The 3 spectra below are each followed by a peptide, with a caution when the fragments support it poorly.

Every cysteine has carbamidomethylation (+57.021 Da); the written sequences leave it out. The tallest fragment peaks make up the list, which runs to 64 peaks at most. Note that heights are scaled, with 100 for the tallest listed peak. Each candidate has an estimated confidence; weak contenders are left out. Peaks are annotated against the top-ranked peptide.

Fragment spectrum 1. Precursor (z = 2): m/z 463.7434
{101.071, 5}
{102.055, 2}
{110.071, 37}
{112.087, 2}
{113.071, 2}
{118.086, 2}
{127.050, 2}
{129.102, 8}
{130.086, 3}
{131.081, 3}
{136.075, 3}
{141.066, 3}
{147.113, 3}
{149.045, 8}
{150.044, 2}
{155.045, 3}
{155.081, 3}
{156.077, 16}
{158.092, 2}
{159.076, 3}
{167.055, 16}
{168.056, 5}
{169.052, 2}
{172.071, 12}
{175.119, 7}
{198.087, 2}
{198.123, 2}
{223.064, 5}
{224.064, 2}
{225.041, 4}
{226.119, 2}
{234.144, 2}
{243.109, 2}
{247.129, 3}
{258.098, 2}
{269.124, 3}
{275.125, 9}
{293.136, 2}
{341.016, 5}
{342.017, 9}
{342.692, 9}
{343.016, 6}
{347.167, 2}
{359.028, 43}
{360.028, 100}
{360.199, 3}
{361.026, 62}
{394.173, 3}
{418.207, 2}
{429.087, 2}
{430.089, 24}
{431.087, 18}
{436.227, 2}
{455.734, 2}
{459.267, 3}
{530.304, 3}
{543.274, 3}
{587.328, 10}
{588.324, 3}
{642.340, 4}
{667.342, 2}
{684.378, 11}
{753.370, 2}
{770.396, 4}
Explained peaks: no assignments
Proposed peptide: not identified

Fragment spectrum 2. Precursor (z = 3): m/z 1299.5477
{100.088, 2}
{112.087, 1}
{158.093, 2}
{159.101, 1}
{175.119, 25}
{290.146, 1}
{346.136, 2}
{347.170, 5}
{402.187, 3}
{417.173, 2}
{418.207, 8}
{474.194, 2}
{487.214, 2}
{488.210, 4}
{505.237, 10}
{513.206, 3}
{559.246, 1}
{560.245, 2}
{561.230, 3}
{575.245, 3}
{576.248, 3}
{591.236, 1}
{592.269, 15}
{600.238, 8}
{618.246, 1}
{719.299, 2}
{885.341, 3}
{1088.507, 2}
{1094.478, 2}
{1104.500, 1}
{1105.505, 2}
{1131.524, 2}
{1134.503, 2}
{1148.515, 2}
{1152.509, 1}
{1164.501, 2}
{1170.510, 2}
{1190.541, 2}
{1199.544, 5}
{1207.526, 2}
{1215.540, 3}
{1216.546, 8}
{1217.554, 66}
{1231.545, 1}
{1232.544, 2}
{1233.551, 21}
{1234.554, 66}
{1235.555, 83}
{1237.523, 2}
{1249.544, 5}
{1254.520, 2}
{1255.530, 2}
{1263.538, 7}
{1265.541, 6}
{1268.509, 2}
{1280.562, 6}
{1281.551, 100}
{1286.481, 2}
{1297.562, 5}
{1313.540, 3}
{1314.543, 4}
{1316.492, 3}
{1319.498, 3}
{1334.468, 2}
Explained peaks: no assignments
Proposed peptide: no reliable match

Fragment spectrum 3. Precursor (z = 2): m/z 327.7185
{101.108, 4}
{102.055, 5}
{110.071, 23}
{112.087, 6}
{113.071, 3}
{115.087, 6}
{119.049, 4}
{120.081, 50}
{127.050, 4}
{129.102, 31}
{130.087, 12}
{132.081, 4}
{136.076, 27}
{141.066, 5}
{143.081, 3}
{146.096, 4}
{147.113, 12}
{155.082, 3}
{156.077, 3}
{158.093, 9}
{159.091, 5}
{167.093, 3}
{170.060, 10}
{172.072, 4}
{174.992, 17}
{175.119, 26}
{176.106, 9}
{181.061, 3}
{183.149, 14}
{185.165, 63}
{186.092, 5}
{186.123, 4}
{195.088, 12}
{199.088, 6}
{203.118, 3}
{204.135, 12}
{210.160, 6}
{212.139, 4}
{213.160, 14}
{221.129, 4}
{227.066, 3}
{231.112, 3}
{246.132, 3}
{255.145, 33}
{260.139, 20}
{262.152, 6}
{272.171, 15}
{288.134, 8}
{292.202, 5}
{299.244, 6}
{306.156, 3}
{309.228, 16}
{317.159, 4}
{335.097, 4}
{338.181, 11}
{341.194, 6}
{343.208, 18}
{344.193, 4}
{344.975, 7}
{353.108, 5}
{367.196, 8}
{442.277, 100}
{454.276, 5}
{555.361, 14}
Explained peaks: no assignments
Proposed peptide: unassigned

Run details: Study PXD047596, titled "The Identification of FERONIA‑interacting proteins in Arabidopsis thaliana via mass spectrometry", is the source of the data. The material is from Arabidopsis thaliana. The study aims to identify proteins that interact with the receptor-like kinase FERONIA in Arabidopsis thaliana. Proteins were immunoprecipitated from FER-GFP transgenic plants and compared with a GFP control pull-down by mass spectrometry. Protein cleavage by trypsin. MS/MS on Q Exactive HF-X, fragmentation by HCD.